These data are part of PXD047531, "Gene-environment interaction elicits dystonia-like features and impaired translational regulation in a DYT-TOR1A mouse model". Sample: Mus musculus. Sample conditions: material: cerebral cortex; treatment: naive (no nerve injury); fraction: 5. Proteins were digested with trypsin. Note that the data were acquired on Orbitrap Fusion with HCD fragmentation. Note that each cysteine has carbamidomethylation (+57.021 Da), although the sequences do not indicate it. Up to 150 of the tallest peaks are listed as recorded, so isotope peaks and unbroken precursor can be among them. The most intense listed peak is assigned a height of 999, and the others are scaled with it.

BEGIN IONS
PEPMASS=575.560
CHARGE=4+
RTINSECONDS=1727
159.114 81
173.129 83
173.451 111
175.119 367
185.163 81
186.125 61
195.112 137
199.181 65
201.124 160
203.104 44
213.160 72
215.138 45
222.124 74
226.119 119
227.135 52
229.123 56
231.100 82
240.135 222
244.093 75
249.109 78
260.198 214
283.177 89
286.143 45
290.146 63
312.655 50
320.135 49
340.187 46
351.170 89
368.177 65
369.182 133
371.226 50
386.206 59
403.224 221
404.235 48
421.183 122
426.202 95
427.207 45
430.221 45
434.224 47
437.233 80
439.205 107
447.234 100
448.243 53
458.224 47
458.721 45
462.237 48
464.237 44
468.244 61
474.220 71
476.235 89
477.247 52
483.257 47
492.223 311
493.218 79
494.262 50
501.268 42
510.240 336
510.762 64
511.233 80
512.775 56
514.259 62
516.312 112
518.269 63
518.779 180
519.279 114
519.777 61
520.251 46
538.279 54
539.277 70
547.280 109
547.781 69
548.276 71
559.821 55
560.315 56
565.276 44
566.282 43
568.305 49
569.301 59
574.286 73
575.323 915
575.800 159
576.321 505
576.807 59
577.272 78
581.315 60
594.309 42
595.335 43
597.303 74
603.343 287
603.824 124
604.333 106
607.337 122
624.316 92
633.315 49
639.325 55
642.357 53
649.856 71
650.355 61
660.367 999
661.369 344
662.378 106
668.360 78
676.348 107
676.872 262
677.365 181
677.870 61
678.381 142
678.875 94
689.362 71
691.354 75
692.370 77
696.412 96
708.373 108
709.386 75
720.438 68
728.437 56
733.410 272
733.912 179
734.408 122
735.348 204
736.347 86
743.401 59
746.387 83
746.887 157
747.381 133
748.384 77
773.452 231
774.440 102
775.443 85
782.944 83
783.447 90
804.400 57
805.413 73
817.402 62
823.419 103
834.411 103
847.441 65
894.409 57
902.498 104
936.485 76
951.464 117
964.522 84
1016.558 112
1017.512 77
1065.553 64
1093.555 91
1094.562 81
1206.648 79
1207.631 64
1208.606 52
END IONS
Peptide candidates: none found